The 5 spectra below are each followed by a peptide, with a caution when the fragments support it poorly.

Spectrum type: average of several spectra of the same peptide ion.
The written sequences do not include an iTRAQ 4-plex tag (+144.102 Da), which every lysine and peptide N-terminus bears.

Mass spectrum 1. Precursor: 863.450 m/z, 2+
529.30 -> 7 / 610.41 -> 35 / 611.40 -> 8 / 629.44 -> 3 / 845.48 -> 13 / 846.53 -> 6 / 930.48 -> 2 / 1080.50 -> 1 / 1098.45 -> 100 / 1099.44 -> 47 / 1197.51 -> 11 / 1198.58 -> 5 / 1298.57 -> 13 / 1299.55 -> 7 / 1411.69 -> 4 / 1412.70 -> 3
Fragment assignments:
* 1098.45 = y9
* 1099.44 = y9 M+1
* 610.41 = b5-H2O
* 1298.57 = y11
* 1197.51 = y10
* 529.30 = b4
* 1299.55 = y11 M+1
* 1198.58 = y10 M+1
* 1411.69 = y12
* 1412.70 = y12 M+1
* 930.48 = y7
* 1080.50 = y9-H2O
Candidates, best first:
- AVITVPAYFN[Deamidated]DSQR: 0.80
- AVITVPAYFNDSQ[Deamidated]R: 0.10

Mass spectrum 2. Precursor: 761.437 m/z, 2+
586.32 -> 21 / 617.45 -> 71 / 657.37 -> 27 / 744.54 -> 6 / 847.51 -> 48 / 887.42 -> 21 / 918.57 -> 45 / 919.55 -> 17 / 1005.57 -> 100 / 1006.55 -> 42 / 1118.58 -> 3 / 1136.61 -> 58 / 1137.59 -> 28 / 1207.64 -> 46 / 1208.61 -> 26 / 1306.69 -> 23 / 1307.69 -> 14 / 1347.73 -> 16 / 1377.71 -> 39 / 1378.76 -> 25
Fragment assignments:
* 1005.57 = y8
* 617.45 = y4
* 1136.61 = y9
* 847.51 = y6
* 1207.64 = y10
* 918.57 = y7
* 1006.55 = y8 M+1
* 1137.59 = y9 M+1
* 657.37 = b6-H2O
* 1208.61 = y10 M+1
* 1306.69 = y11
* 586.32 = b5-H2O
* 887.42 = b8-H2O
* 919.55 = y7 M+1
* 1347.73 = b11
* 1307.69 = y11 M+1
* 1118.58 = y9-H2O
Candidates, best first:
- AVAMSATEGLKR: 0.99
Calculated mass: 1520.8588 Da

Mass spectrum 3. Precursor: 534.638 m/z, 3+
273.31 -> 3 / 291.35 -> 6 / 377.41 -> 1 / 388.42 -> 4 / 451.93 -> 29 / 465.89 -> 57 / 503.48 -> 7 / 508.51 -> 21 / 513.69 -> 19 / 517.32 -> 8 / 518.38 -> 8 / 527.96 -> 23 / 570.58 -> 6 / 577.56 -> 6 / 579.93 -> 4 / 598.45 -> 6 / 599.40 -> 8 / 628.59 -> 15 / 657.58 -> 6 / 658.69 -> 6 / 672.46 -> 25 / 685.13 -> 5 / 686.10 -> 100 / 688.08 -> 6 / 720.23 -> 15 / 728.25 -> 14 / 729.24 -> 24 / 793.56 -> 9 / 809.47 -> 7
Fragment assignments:
* 686.10 = b11 2+
* 465.89 = b7 2+
* 672.46 = y6
* 513.69 = b8-H2O 2+ or b8-NH3 2+
* 628.59 = b10 2+
* 793.56 = b6
* 599.40 = b4
* 809.47 = y7
* 388.42 = b6-H2O 2+
* 273.31 = b1
Candidates, best first:
- QLVNHGHILVN[Deamidated]GR: 0.99
Calculated mass: 1600.8920 Da

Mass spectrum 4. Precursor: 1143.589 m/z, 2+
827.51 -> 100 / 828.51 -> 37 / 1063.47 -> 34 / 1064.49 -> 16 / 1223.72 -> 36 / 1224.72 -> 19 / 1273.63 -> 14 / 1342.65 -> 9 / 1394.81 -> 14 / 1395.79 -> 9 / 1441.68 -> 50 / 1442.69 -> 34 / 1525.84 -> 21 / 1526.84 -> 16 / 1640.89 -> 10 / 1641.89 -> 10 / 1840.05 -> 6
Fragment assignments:
* 827.51 = y9
* 1441.68 = b13-H2O
* 828.51 = y9 M+1
* 1223.72 = y13
* 1063.47 = b9
* 1442.69 = b13-H2O M+1
* 1525.84 = y16
* 1224.72 = y13 M+1
* 1064.49 = b9 M+1
* 1526.84 = y16 M+1
* 1394.81 = y15
* 1273.63 = b11
* 1640.89 = y17
* 1641.89 = y17 M+1
* 1395.79 = y15 M+1
* 1342.65 = b12-H2O
Candidates, best first:
- GMDVVDMGNPLSVPVGGATLGR: 0.90
Calculated mass: 2285.1630 Da

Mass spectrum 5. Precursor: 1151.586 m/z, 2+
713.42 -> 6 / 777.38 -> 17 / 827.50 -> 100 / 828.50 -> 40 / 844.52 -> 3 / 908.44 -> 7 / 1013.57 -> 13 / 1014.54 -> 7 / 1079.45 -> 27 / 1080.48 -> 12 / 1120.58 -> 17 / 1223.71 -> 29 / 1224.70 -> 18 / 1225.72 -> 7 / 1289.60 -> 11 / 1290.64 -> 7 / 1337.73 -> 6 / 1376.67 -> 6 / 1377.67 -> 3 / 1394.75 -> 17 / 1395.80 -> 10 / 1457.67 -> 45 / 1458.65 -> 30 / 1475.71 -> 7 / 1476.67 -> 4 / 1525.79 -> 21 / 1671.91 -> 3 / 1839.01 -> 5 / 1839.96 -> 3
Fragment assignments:
* 827.50 = y9
* 1457.67 = b13-H2O
* 828.50 = y9 M+1
* 1223.71 = y13
* 1079.45 = b9
* 1525.79 = y16
* 1224.70 = y13 M+1
* 777.38 = b6
* 1394.75 = y15
* 1013.57 = y11
* 1080.48 = b9 M+1
* 1289.60 = b11
* 1395.80 = y15 M+1
* 908.44 = b7
* 1290.64 = b11 M+1
* 1014.54 = y11 M+1
* 1475.71 = b13
* 713.42 = y8-NH3
* 1376.67 = b12
* 1337.73 = y14
* 1839.01 = y19
* 1476.67 = b13 M+1
* 1671.91 = b15
Candidates, best first:
- GM[Oxidation]DVVDMGNPLSVPVGGATLGR: 0.90
Calculated mass: 2301.1579 Da

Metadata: Sample source (organism): Arabidopsis thaliana. Fragmentation by CID. The fragment scans are low resolution (about ±0.5 m/z).